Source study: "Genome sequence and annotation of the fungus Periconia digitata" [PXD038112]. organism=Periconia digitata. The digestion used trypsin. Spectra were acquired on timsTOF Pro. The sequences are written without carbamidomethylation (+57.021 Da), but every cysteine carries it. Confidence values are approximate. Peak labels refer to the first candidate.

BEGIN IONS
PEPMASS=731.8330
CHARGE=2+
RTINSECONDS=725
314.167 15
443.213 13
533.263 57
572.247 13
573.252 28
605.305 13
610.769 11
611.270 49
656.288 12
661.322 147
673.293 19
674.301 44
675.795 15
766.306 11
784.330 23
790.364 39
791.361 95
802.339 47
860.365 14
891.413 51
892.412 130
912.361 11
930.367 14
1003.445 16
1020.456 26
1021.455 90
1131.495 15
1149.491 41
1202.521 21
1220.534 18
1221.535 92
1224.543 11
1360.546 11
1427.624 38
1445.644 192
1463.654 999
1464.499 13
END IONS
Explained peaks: 533.263 y5; 661.322 y7; 790.364 y8; 891.413 y9; 1020.456 y10; 1149.491 y11; 1220.534 y12; 610.769 y12(2+); 314.167 b3; 443.213 b4; 572.247 b5; 673.293 b6; 802.339 b7; 1131.495 y11-H2O; 1202.521 y12-H2O; 784.330 b7-H2O
Call: LEAEETEGATDAAR (prob. 99%)
Chemical formula: C58H95N17O27 | Precursor error: -4.7 ppm | Intensity explained: 23% | Bonds covered: 7 of 13 | Protein's organism: Periconia digitata | Observed mass: 1461.651 Da | Residues whose order the peaks leave open: L1-E2, G8-A9, T10-R14